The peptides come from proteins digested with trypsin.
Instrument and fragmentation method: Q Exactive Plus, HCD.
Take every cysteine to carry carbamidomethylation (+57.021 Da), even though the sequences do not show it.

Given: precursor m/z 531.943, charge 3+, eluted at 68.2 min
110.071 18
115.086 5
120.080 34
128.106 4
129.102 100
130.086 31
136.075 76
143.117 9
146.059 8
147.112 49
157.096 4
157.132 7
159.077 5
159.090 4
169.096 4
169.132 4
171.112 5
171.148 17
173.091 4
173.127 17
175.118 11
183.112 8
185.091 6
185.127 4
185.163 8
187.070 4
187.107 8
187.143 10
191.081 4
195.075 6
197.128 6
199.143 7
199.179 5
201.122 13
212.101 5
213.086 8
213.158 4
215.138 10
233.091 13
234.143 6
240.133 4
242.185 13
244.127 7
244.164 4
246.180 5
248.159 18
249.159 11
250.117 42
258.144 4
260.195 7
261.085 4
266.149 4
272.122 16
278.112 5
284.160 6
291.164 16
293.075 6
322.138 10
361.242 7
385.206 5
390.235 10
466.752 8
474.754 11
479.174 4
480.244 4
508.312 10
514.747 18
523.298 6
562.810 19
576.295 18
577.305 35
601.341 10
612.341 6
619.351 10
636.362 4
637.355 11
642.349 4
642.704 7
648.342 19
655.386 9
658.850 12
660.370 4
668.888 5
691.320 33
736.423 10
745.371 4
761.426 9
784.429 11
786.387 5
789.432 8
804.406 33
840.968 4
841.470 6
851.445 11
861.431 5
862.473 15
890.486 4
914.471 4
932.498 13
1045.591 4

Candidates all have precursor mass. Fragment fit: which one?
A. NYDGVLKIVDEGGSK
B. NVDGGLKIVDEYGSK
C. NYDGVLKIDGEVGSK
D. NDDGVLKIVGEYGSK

C, peptide NYDGVLKIDGEVGSK.

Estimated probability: 0.99
Fragment annotation:
mz,ion
147.112,y1
234.143,y2
291.164,y3
390.235,y4
576.295,y6
691.320,y7
804.406,y8
932.498,y9
466.752,y9²⁺
1045.591,y10
523.298,y10²⁺
601.341,y12²⁺
658.850,y13²⁺
278.112,b2
129.102,y1-H2O
130.086,y1-NH3
187.107,y4-NH3²⁺
786.387,y8-H2O
261.085,b2-NH3
250.117,a2
244.127,int(VGS)
272.122,int(DGV)
385.206,int(DGVL)
136.075,immonium Y